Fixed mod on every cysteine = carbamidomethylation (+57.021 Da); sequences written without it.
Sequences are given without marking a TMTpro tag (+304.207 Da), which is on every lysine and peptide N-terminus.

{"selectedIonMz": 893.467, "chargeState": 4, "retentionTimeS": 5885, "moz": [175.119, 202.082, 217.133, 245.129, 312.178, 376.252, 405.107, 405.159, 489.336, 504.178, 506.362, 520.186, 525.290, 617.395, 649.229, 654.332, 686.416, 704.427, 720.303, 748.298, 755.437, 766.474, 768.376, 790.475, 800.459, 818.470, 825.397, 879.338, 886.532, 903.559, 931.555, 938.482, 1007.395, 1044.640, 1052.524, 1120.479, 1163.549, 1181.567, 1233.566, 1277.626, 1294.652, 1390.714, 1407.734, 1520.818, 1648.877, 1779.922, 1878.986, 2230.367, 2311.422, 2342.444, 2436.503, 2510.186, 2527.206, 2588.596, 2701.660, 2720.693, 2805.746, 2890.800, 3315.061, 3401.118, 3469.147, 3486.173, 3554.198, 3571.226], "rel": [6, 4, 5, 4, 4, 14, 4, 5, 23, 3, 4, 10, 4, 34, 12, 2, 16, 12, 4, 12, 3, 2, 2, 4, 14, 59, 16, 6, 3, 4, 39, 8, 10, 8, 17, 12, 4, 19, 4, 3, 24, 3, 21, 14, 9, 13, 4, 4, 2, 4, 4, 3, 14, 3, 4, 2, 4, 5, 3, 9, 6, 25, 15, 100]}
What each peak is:
- y1, 175.119
- y2, 312.178
- y4, 525.290
- y5, 654.332
- y6, 768.376
- y7, 825.397
- y8, 938.482
- y9, 1052.524
- y10, 1181.567
- y11, 1294.652
- y12, 1407.734
- y13, 1520.818
- y14, 1648.877
- y15, 1779.922
- y16, 1878.986
- y21, 2527.206
- b1, 376.252
- b2, 489.336
- b3, 617.395
- b4, 704.427
- b5, 818.470
- b6, 931.555
- b7, 1044.640
- y10-H2O, 1163.549
- y11-NH3, 1277.626
- y12-NH3, 1390.714
- y21-NH3, 2510.186
- b4-H2O, 686.416
- b5-H2O, 800.459
- a5, 790.475
- a6, 903.559
- internal-SN, 202.082
- internal-PF-CO, 217.133
- internal-PF, 245.129
- internal-CDE, 405.107
- internal-PFC, 405.159
- internal-CDEV, 504.178
- internal-PFCD, 520.186
- internal-PFCDE, 649.229
- internal-PFCDEV, 748.298
Candidate sequences:
  ALQSNIIPFCDEVMQLLLENLGNENVHR: 50%
  ALQSNILPFCDEVMQLLLENLGNENVHR: 50%
Precursor neutral mass: 3569.839 Da

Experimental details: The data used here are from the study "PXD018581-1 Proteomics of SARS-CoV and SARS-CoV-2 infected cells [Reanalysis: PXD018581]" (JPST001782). Samples were multiplexed with TMT labelling, so each run holds several conditions. Sample details: organism: Homo sapiens; strain: H1299; material: cells. The peptides result from digestion with trypsin. Acquired on Q Exactive HF-X.